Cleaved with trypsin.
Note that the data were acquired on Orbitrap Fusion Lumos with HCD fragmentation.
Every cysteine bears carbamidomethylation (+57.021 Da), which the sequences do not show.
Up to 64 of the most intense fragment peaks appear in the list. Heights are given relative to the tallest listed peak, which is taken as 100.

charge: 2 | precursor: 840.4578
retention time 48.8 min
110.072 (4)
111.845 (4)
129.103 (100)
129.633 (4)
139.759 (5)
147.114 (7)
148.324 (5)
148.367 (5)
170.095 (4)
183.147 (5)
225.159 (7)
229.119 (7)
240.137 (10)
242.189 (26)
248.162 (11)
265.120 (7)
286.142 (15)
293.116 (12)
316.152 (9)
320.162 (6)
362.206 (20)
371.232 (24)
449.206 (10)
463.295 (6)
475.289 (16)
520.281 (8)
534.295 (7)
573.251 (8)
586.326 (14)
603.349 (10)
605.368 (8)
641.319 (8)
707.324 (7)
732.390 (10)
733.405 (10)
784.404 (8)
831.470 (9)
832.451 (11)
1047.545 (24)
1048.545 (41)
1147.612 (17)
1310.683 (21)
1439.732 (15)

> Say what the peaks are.
147.114 y1 +K, 248.162 y2 +T, 362.206 y3 +N, 475.289 y4 +I, 603.349 y5 +Q, 732.390 y6 +E, 831.470 y7 +V, 1047.545 y9 +SE, 242.189 b2 +LK, 371.232 b3 +E, 534.295 b4 +Y, 129.103 y1-H2O, 586.326 y5-NH3, 225.159 b2-NH3, 316.152 int VSE, 520.281 int KEYV

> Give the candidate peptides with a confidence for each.
LKEYVSEVEQINTK, probability 0.99

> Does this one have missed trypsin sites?
The enzyme failed to cut after K2, giving a count of 1.

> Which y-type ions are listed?
y1, y2, y3, y4, y5, y6, y7 and y9.

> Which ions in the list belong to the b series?
b2, b3 and b4.